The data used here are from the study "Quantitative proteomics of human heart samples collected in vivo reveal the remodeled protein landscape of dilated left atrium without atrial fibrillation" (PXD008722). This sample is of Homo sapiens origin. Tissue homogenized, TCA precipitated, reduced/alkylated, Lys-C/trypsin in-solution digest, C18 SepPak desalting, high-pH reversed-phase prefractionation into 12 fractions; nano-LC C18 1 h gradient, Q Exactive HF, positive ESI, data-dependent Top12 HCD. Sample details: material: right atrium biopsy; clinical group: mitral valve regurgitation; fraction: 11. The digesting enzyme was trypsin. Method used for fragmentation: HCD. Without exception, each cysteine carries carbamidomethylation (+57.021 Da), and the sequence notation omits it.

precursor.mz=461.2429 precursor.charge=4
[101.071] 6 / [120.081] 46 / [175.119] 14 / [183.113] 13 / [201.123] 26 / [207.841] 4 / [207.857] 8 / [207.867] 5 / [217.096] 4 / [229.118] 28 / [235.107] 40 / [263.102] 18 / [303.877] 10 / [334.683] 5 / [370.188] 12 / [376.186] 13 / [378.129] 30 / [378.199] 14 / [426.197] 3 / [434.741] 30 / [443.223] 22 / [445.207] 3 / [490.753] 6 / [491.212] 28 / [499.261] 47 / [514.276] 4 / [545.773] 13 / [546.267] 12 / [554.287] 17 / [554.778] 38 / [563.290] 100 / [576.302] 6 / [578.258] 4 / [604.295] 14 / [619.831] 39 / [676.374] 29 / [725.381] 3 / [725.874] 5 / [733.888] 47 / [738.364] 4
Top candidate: LN[Deamidated]FDLIQELSHEARR (95%)
Molecular formula: C80H128N24O26
Share of listed intensity explained: 84%
Bonds covered: 10 of 14
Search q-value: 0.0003
Protein match: Myosin-binding protein C, cardiac-type (MYBPC3, Q14896)
Residues: 821-835
Order not shown by the fragments: L1-N2, H11-R14
Peak annotations:
y1: 175.119
y5++: 334.683
y6++: 378.199
y7++: 434.741
y8++: 499.261
y9++: 563.290
y10++: 619.831
y11++: 676.374
y12++: 733.888
b2: 229.118
b3: 376.186
b4: 491.212
b5: 604.295
y4-NH3: 514.276
y6-NH3: 738.364
y9-H2O++: 554.287
y9-NH3++: 554.778
y12-NH3++: 725.381
a2: 201.123
a5: 576.302
internal-N[Deamidated]F-CO: 235.107
internal-N[Deamidated]F: 263.102
internal-N[Deamidated]FD: 378.129
imm. Q: 101.071
imm. F: 120.081